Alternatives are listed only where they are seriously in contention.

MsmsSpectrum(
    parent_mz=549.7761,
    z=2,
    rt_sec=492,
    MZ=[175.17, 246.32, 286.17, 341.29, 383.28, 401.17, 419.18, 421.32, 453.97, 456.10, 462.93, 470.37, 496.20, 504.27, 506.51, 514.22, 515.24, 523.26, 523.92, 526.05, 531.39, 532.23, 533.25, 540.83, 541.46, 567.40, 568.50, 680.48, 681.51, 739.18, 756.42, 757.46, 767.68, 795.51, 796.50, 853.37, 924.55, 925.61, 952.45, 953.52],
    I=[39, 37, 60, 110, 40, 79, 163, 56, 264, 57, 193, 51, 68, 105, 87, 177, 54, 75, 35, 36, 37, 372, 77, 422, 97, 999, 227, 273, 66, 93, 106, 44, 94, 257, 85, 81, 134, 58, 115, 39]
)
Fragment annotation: {"y_2 +VK": 246.32, "y_3 +H": 383.28, "y_4 +S": 470.37, "y_5 +P": 567.40, "y_6 +L": 680.48, "y_7 +D": 795.51, "y_8 +E": 924.55, "y_8²⁺": 462.93, "y_9²⁺ +S": 506.51, "b_2 +SS": 175.17, "b_4 +ED": 419.18, "b_5 +L": 532.23, "b_8 +PSH": 853.37, "b_9 +V": 952.45, "y_8-H2O²⁺": 453.97, "b_3-H2O": 286.17, "b_4-H2O": 401.17, "b_5-H2O": 514.22, "a_5": 504.27, "precursor-H2O²⁺": 540.83, "b_5-H2O M+1": 515.24, "b_5 M+1": 533.25, "y_5 M+1": 568.50, "y_6 M+1": 681.51, "y_7 M+1": 796.50, "y_8 M+1": 925.61, "b_9 M+1": 953.52}
Suggested sequence: SSEDLPSHVK (0.99)
Modified residues: none
Chemical formula: C46H75N13O18
Monoisotopic mass: 1097.5353 Da
Precursor mass error: +2.1 ppm
Measured neutral mass: 1097.538 Da
Specificity: one end was not made by the enzyme
Stretches of unproven order: none

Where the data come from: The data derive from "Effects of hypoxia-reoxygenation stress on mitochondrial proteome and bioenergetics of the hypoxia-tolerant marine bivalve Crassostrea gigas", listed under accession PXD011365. The sample originates from Magallana gigas. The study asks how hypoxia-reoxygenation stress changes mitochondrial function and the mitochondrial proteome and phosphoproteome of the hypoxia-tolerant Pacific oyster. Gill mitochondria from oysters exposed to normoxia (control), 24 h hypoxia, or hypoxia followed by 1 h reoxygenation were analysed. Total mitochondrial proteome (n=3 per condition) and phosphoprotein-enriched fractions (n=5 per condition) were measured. Sample conditions: material: gill mitochondria. Proteolysis was carried out with trypsin. Fragmentation type: CID. Fragments were measured at unit resolution, so match them within 0.5 m/z.